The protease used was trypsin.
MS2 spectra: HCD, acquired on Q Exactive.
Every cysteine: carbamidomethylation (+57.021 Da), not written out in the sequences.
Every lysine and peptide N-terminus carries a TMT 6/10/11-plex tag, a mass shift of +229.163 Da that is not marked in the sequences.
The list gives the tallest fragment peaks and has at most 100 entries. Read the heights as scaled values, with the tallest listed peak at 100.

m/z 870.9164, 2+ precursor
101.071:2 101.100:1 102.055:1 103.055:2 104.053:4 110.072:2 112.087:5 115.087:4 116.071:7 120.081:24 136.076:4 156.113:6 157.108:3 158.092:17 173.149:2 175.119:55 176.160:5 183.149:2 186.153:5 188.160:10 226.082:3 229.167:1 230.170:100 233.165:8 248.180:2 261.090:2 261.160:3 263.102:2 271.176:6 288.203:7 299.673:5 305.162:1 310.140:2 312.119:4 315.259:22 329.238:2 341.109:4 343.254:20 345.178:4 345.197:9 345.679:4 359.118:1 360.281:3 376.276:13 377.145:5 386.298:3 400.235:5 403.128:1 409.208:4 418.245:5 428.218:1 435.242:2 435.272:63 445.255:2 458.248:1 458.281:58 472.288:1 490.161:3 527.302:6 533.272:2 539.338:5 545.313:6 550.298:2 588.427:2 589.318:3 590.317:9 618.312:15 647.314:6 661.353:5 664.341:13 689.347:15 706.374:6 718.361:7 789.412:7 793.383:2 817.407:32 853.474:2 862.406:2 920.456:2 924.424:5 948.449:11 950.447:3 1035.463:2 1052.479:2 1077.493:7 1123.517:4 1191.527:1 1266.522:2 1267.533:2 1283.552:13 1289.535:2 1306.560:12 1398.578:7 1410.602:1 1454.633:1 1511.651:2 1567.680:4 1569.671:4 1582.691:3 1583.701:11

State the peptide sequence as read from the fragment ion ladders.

The precursor ion at m/z 870.9164 carries charge 2+, so its neutral mass is 1739.818 Da.

Reading from the C-terminal end, the y series starts at water plus a proton (19.018):
y1 175.119: +156.101 = R
y2 288.203: +113.084 = L/I
y3 435.272: +147.069 = F
y4 550.298: +115.026 = D
y5 664.341: +114.043 = N
y6 793.383: +129.042 = E
y7 924.424: +131.041 = M
y8 1052.479: +128.055 = Q
y9 1123.517: +71.038 = A
y10 1283.552: +160.035 = C(+57.02)
y11 1398.578: +115.026 = D
Last y ion to whole peptide (MH+): 342.25 = L/I with the terminal +229.16

From the N-terminus, the b series, with one proton (1.007) as its origin:
b1 343.254: +342.247 = L/I with the terminal +229.16
b2 458.281: +115.027 = D
b3 618.312: +160.031 = C(+57.02)
b4 689.347: +71.035 = A
b5 817.407: +128.060 = Q
b6 948.449: +131.042 = M
b7 1077.493: +129.044 = E
b8 1191.527: +114.034 = N
b9 1306.560: +115.033 = D
MH+ - H2O - last b ion: 416.25 = an unassigned stretch

LDCAQMENDFLR is the matched peptide, and its calculated mass is 1739.817 Da. The ladders do not distinguish L from I.

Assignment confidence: 0.99
Assigned peaks: 101.071 (Imm-Q), 102.055 (Imm-E), 104.053 (Imm-M), 112.087 (Imm-R-NH3), 120.081 (Imm-F), 157.108 (y1-H2O), 158.092 (y1-NH3), 175.119 (y1), 230.170 (whole tag), 233.165 (internal-FL-CO), 261.090 (internal-ME), 261.160 (internal-FL), 263.102 (internal-DF), 271.176 (y2-NH3), 288.203 (y2), 315.259 (a1), 341.109 (internal-END-H2O), 343.254 (b1), 359.118 (internal-END), 377.145 (internal-NDF), 418.245 (y3-NH3), 435.272 (y3), 458.281 (b2), 490.161 (internal-MEND), 533.272 (y4-NH3), 550.298 (y4), 590.317 (a3), 618.312 (b3), 647.314 (y5-NH3), 661.353 (a4), 664.341 (y5), 689.347 (b4), 789.412 (a5), 793.383 (y6), 817.407 (b5), 862.406 (precursor-NH3++), 920.456 (a6), 924.424 (y7), 948.449 (b6), 1035.463 (y8-NH3), 1052.479 (y8), 1077.493 (b7), 1123.517 (y9), 1191.527 (b8), 1266.522 (y10-NH3), 1267.533 (y10-NH3 isotope), 1283.552 (y10), 1289.535 (b9-NH3), 1306.560 (b9), 1398.578 (y11)